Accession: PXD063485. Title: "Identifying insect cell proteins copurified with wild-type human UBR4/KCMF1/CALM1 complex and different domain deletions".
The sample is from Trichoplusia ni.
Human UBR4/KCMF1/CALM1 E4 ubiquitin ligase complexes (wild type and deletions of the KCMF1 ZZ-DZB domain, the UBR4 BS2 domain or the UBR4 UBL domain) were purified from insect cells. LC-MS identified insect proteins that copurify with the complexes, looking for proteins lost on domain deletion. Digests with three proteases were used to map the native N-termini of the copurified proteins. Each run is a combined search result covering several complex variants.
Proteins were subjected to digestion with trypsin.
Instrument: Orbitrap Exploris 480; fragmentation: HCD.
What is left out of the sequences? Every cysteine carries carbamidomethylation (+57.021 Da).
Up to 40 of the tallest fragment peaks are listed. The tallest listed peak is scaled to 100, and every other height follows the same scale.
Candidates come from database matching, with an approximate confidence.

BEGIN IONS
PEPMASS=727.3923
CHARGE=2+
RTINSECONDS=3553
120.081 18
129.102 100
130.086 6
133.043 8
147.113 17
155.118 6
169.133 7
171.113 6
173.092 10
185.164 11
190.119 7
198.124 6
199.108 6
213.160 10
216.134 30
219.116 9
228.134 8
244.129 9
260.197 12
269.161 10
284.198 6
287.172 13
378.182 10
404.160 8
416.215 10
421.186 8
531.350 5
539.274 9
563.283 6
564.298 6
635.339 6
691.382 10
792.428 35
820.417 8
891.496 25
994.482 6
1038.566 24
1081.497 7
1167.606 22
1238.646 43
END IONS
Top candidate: SKAEFVTCGTILK (99%)
Elemental formula: C64H108N16O20S; Calculated monoisotopic mass: 1452.7647 Da; Share of listed intensity explained: 73%; Cleavages seen: 10 of 12; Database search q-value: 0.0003; Protein's organism: Trichoplusia ni; Observed mass: 1452.770 Da; Termini: one end was not made by the enzyme
Explained peaks:
- immonium F, 120.081
- y1-18, 129.102
- y1-17, 130.086
- immonium C(cam), 133.043
- y1, 147.113
- b2-18, 198.124
- b2-17, 199.108
- b2, 216.134
- y2, 260.197
- b3-18, 269.161
- b3, 287.172
- b4, 416.215
- y5, 531.350
- b5, 563.283
- y6, 691.382
- y7, 792.428
- y8, 891.496
- y9, 1038.566
- b10, 1081.497
- y10, 1167.606
- y11, 1238.646